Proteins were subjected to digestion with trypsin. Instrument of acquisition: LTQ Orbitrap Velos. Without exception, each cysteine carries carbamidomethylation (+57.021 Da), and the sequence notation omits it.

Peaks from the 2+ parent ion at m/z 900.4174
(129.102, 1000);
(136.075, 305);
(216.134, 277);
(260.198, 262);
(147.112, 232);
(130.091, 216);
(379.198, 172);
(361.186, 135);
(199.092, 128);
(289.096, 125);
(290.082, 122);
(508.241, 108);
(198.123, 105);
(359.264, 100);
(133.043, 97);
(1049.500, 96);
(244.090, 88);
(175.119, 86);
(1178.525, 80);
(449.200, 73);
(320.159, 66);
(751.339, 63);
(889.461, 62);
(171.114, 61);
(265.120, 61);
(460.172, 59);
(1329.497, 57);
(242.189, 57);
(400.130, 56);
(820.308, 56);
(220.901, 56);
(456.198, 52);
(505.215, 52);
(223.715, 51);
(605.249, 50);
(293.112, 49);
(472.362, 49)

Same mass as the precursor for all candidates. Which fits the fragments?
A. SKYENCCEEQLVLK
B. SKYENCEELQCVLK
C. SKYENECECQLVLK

Option C: SKYENECECQLVLK. Ion matches (b and y): 6 for A, 6 for B and 8 for C.

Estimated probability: 99%
Annotated peaks: 129.10 y1-18 | 136.08 immonium Y | 216.13 b2 | 260.20 y2 | 147.11 y1 | 379.20 b3 | 361.19 b3-18 | 508.24 b4 | 198.12 b2-18 | 359.26 y3 | 133.04 immonium C(cam) | 1049.50 y8 | 751.34 b6 | 605.25 b5-17